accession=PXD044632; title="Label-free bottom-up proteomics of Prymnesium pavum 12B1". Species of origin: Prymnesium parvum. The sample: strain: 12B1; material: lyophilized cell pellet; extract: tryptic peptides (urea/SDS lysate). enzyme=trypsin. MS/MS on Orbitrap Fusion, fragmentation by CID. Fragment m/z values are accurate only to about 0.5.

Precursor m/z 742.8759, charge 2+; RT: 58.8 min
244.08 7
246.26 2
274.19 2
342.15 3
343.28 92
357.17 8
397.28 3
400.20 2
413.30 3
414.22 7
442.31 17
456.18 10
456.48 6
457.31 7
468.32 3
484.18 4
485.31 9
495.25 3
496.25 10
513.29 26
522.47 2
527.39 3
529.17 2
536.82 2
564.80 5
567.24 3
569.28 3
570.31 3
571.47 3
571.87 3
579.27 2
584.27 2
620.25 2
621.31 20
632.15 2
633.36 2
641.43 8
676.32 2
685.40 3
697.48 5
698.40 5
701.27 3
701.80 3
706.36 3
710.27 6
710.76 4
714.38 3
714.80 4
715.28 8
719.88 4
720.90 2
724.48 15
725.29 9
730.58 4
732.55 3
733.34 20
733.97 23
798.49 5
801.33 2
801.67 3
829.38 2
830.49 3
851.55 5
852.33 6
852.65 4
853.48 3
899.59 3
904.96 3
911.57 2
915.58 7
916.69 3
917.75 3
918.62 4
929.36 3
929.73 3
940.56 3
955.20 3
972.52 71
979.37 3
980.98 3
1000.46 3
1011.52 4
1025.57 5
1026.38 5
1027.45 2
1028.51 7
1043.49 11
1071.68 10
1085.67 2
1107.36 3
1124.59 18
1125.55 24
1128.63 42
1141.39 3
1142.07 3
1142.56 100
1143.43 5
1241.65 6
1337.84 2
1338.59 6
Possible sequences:
  DQIGVGNC(+57.02)GAAVPVK | 99%
PTMs: carbamidomethylation on C8
Precursor mass error: -5.4 ppm
Intensity explained: 66%
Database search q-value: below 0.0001
From protein: Uncharacterized protein (AB1Y20_016539, A0AB34ICS9)
Species: Prymnesium parvum
Precursor neutral mass: 1483.737 Da
Residues whose order the peaks leave open: D1-Q2, N7-C8, G9-A11
Fragment ions:
mz,ion
244.08,b2
246.26,y2
343.28,y3
357.17,b3
397.28,b4-NH3
414.22,b4
442.31,y4
485.31,a5
495.25,b5-H2O
496.25,b5-NH3
513.29,b5 or y5
570.31,b6
621.31,y13++
641.43,y7
733.97,parent-H2O++
915.58,y9
916.69,y9 isotope
972.52,y10
1026.38,b11-NH3
1027.45,b11-NH3 isotope
1043.49,b11
1071.68,y11
1124.59,b12-H2O
1125.55,b12-NH3
1128.63,y12
1142.56,b12
1143.43,b12 isotope
1241.65,y13
1338.59,b14